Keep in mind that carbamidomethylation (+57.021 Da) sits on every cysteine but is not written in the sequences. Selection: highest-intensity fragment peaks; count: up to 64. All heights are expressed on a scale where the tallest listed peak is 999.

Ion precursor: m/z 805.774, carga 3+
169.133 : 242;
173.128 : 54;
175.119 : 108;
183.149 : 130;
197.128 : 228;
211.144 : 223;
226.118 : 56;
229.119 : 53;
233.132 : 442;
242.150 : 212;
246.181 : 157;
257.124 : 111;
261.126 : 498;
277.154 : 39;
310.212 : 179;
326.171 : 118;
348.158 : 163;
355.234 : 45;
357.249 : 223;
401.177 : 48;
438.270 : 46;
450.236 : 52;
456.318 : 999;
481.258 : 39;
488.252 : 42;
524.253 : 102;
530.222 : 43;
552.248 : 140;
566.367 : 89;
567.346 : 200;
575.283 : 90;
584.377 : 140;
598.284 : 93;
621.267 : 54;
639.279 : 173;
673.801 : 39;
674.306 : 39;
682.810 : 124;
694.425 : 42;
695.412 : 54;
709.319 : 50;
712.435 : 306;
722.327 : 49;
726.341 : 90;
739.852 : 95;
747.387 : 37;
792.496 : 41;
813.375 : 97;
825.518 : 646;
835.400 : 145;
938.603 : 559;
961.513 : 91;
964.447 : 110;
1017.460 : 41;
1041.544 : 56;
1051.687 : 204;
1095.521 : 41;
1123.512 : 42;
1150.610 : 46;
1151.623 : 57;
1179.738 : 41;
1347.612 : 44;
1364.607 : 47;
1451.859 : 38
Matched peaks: 246.181 = y2+ +VK, 456.318 = y4+ +PL, 584.377 = y5+ +Q, 712.435 = y6+ +Q, 825.518 = y7+ +L, 938.603 = y8+ +L, 1051.687 = y9+ +L, 1179.738 = y10+ +Q, 1451.859 = y13+ +GTN, 261.126 = b2+ +M(ox)L, 348.158 = b3+ +S, 552.248 = b5+ +GF, 639.279 = b6+ +S, 835.400 = b8+ +PV, 964.447 = b9+ +E, 1364.607 = b13+, 567.346 = y5-NH3+, 695.412 = y6-NH3+, 197.128 = b2-CH4SO+, 488.252 = b5-CH4SO+, 575.283 = b6-CH4SO+, 621.267 = b6-H2O+, 233.132 = a2+, 524.253 = a5+, 183.149 = internal PL-CO, 211.144 = internal PL, 226.118 = internal QP, 229.119 = internal VE, 242.150 = internal QL, 257.124 = internal QQ, 310.212 = internal PLV, 326.171 = internal PVE, 355.234 = internal QLL, 401.177 = internal GTNQ, 438.270 = internal QPLV, 598.284 = internal PVEGTN
Sequence: M(ox)LSGFSPVEGTNQLLLQQPLVK
ID confidence: 99%
Calculated mass: 2414.2879 Da; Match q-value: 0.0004; Order not fixed by the main ion series: M1-L2, G4-F5, P7-V8, G10-N12, P19-L20, V21-K22

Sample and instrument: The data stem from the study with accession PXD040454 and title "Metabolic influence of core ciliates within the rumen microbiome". In terms of species, the sample is from Capra hircus. Rumen fluid bead-beaten in SDS/DTT lysis buffer, short SDS-PAGE clean-up, in-gel trypsin digestion, C18 ZipTip; nano-LC-MS/MS on Q Exactive HF, label-free quantification (FragPipe/MSFragger, IonQuant). The sample: material: rumen fluid. The proteins underwent trypsin digestion. Note that the instrument was Q Exactive HF.